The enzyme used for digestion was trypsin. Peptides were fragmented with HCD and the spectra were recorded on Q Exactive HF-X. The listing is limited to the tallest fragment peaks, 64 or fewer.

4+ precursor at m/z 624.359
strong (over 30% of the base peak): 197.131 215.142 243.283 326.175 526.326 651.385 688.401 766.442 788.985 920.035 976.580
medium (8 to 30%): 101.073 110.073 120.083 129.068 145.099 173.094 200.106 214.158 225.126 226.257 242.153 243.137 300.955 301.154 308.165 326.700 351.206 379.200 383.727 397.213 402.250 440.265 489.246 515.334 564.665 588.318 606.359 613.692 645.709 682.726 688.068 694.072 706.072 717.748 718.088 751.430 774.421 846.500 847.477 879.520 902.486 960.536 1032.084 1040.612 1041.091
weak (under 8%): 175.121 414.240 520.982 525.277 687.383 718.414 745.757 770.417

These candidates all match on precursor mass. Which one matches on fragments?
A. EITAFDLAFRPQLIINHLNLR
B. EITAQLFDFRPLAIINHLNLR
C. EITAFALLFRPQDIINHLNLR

(B)
Count of matched b and y ions: 13 for A, 21 for B and 13 for C.

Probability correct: 99%
Assignments:
175.121: y1
402.250: y3
515.334: y4
326.700: y5++
766.442: y6
383.727: y6++
879.520: y7
440.265: y7++
788.985: y13++
526.326: y13+++
846.500: y14++
564.665: y14+++
920.035: y15++
613.692: y15+++
976.580: y16++
651.385: y16+++
1040.612: y17++
694.072: y17+++
717.748: y18+++
751.430: y19+++
243.137: b2
1032.084: y17-NH3++
225.126: b2-H2O
326.175: b3-H2O
397.213: b4-H2O
525.277: b5-H2O
215.142: a2
145.099: internal TA-CO
173.094: internal TA
200.106: internal AQ
214.158: internal QL-CO
242.153: internal QL
301.154: internal TAQ
414.240: internal ITAQ
101.073: immonium Q
110.073: immonium H
120.083: immonium F
718.088: y18+++ isotope